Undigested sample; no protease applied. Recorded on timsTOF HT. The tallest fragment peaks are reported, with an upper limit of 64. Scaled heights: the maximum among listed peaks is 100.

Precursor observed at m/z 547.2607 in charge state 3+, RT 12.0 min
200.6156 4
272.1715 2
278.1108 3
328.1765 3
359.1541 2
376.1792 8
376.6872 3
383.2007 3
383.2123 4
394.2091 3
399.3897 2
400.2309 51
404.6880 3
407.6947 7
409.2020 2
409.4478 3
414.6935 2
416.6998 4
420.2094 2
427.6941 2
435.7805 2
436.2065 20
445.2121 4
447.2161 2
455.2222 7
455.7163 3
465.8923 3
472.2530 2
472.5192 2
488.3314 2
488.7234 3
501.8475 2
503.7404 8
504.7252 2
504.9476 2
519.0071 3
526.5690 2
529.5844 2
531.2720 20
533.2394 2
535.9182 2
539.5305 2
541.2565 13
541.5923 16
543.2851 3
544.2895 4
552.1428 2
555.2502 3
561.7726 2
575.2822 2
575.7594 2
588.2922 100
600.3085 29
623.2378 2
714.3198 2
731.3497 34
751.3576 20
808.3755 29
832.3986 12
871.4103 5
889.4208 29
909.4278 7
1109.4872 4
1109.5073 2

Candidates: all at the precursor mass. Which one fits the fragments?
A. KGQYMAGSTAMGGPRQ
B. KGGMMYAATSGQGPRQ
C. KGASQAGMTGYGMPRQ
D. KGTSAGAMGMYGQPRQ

Candidate C.

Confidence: firm
Peak annotations: 400.2309 (y3) | 200.6156 (y3++) | 531.2720 (y4) | 588.2922 (y5) | 751.3576 (y6) | 376.1792 (y6++) | 808.3755 (y7) | 404.6880 (y7++) | 909.4278 (y8) | 455.2222 (y8++) | 472.2530 (b5) | 543.2851 (b6) | 600.3085 (b7) | 731.3497 (b8) | 832.3986 (b9) | 416.6998 (b9++) | 889.4208 (b10) | 445.2121 (b10++) | 1109.5073 (b12) | 555.2502 (b12++) | 383.2007 (y3-NH3) | 575.7594 (y11-H2O++) | 714.3198 (b8-NH3) | 407.6947 (b9-H2O++) | 871.4103 (b10-H2O) | 436.2065 (b10-H2O++) | 541.2565 (parent-H2O+++) | 541.5923 (parent-NH3+++) | 278.1108 (internal GYG)